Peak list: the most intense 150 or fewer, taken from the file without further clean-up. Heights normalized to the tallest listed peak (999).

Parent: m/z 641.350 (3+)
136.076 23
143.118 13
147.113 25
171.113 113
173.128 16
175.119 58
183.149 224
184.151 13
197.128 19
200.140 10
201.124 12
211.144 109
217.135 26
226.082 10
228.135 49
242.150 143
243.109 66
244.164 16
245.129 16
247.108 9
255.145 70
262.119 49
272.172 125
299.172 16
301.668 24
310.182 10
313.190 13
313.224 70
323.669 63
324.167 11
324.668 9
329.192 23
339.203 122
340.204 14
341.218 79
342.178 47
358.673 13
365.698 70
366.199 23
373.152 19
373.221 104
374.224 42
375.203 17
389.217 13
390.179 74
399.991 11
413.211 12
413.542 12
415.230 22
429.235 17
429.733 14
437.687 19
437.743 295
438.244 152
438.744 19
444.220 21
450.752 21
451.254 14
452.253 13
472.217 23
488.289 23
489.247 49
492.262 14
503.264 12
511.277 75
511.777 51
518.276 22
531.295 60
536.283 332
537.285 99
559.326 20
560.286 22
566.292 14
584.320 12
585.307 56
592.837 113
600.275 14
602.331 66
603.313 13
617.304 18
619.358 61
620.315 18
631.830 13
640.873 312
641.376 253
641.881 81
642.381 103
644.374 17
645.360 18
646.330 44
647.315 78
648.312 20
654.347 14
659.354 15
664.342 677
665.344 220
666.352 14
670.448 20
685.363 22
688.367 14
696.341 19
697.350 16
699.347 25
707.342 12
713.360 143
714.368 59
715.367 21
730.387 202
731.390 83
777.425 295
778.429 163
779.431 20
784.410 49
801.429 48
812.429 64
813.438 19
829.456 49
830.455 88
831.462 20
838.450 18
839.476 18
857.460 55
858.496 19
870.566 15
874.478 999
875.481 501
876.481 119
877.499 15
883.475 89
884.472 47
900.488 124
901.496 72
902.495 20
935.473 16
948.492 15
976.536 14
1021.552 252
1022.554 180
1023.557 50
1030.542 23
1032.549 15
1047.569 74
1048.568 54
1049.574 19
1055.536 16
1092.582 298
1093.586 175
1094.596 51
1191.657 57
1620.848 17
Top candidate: LGAVFNQVAFPLQYTPR picked at isotope +1
Match confidence: probable
PTMs: none | Explained intensity: 80% | Bonds covered: 15 of 16 | From protein: Splicing factor 3B subunit 3 (SF3B3, Q15393) | Neutral mass: 1921.028 Da (M+1 peak) | Residues the ladder does not order: L1-G2
Peak identities: 175.119 [y1+] | 272.172 [y2+] | 373.221 [y3+] | 536.283 [y4+] | 664.342 [y5+] | 777.425 [y6+] | 389.217 [y6++] | 874.478 [y7+] | 437.743 [y7++] | 1021.552 [y8+] | 511.277 [y8++] | 1092.582 [y9+] | 1191.657 [y10+] | 171.113 [b2+] | 242.150 [b3+] | 341.218 [b4+] | 488.289 [b5+] | 602.331 [b6+] | 730.387 [b7+] | 829.456 [b8+] | 900.488 [b9+] | 1047.569 [b10+] | 255.145 [y2-NH3+] | 518.276 [y4-H2O+] | 646.330 [y5-H2O+] | 647.315 [y5-NH3+] | 323.669 [y5-H2O++] | 857.460 [y7-NH3+] | 584.320 [b6-H2O+] | 585.307 [b6-NH3+] | 713.360 [b7-NH3+] | 812.429 [b8-NH3+] | 883.475 [b9-NH3+] | 1030.542 [b10-NH3+] | 143.118 [a2+] | 313.224 [a4+] | 183.149 [PL-CO internal] | 200.140 [QV-CO internal] | 211.144 [PL internal] | 217.135 [FP-CO internal] | 228.135 [QV internal] | 243.109 [NQ internal] | 245.129 [FP internal] | 262.119 [FN internal] | 299.172 [QVA internal] | 339.203 [PLQ internal] | 342.178 [NQV internal] | 375.203 [GAVF internal] | 390.179 [FNQ internal] | 489.247 [VFNQ internal] | 603.313 [PLQYT internal] | 136.076 [immonium Y] | 184.151 [PL-CO internal 13C] | 324.167 [y5-H2O++ 13C] | 324.668 [y5-H2O++ 13C2] | 340.204 [PLQ internal 13C] | 374.224 [y3+ 13C] | 438.244 [y7++ 13C] | 438.744 [y7++ 13C2] | 511.777 [y8++ 13C] | 537.285 [y4+ 13C] | 665.344 [y5+ 13C] | 666.352 [y5+ 13C2] | 714.368 [b7-NH3+ 13C] | 715.367 [b7-NH3+ 13C2] | 731.390 [b7+ 13C] | 778.429 [y6+ 13C] | 779.431 [y6+ 13C2] | 813.438 [b8-NH3+ 13C] | 830.455 [b8+ 13C] | 831.462 [b8+ 13C2] | 875.481 [y7+ 13C] | 876.481 [y7+ 13C2] | 884.472 [b9-NH3+ 13C] | 901.496 [b9+ 13C] | 902.495 [b9+ 13C2] | 1022.554 [y8+ 13C] | 1023.557 [y8+ 13C2] | 1048.568 [b10+ 13C] | 1049.574 [b10+ 13C2] | 1093.586 [y9+ 13C] | 1094.596 [y9+ 13C2]

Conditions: The sample analysed here came from Homo sapiens. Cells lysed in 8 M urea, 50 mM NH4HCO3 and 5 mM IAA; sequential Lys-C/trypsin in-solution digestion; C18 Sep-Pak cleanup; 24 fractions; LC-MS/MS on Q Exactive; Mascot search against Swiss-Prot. Fragment ions were generated by HCD.